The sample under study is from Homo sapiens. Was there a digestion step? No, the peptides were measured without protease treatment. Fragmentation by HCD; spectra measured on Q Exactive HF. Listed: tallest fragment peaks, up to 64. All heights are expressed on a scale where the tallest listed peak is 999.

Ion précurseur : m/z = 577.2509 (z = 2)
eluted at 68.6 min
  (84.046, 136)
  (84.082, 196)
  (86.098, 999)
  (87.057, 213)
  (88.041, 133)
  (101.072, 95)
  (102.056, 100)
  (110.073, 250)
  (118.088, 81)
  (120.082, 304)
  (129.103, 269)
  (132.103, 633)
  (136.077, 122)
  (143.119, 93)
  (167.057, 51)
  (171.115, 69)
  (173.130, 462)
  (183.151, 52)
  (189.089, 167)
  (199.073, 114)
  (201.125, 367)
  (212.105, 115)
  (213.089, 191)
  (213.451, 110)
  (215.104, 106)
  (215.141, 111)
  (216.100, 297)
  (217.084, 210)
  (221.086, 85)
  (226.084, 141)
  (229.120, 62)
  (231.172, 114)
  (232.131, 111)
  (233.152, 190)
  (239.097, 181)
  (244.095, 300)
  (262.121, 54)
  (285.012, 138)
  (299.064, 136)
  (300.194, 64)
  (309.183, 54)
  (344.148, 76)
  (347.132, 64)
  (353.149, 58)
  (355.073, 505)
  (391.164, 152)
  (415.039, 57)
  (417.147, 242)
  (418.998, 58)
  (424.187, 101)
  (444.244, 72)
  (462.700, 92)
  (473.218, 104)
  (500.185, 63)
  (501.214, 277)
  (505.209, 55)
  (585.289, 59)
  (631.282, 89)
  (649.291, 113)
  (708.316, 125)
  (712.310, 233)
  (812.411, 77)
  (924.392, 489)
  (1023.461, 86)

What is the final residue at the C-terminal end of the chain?
Leucine or isoleucine (L/I)

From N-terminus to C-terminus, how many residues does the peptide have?
Residue count: 10.

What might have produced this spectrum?
NEFNPM[Oxidation]GDTL
Est. probability: 0.99

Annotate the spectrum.
132.103: y1 +L, 233.152: y2 +T, 649.291: y6, 244.095: b2 +NE, 391.164: b3 +F, 505.209: b4 +N, 215.141: y2-H2O, 585.289: y6-CH4SO, 631.282: y6-H2O, 226.084: b2-H2O, 87.057: a1, 216.100: a2, 417.147: PM[Oxidation]GD internal, 84.046: immonium E-H2O, 86.098: immonium L/I, 88.041: immonium D, 102.056: immonium E, 120.082: immonium F
Probably mixed in: SEFHPNPDVL [z=2] - 217.084: b2, 231.172: y2, 501.214: b4, 712.310: b6, 924.392: b8, 1023.461: b9